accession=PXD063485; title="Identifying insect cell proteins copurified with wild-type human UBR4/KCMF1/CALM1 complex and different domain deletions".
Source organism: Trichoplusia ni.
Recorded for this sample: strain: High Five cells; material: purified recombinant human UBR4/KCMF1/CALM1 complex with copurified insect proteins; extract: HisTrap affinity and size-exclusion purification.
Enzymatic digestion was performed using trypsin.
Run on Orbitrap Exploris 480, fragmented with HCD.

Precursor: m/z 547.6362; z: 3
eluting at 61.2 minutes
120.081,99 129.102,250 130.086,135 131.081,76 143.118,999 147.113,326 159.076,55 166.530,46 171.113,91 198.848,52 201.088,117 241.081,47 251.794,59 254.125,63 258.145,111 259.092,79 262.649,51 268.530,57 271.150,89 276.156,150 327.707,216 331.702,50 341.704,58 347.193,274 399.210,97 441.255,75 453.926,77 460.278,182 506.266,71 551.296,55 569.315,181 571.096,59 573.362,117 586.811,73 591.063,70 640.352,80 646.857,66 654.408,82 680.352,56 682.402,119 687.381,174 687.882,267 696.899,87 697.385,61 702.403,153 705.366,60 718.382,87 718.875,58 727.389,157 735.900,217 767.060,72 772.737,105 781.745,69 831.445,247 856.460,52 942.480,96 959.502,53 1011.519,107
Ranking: {"GINRQLQEELIAEK": "99%"}
Mods: none
Monoisotopic mass: 1639.8893 Da
Explained intensity: 63%
Cleavages seen: 11 of 13
Source protein: Unconventional myosin-Va isoform X1 (LOC113499869, A0A7E5W6V9)
Organism: Trichoplusia ni
Peak identities:
143.118 → a(2)
147.113 → y(1)
347.193 → y(3)
129.102 → y(1)-18
831.445 → y(7)
735.900 → y(12)^2
460.278 → y(4)
569.315 → b(5)
727.389 → y(12)-17^2
702.403 → y(6)
276.156 → y(2)
130.086 → y(1)-17
682.402 → b(6)
573.362 → y(5)
201.088 → internal AE
258.145 → y(2)-18
399.210 → internal NRQ
942.480 → y(8)-17
171.113 → b(2)
271.150 → internal NR
654.408 → a(6)
259.092 → internal EE
441.255 → b(4)
341.704 → b(6)^2
959.502 → y(8)
241.081 → internal EE-18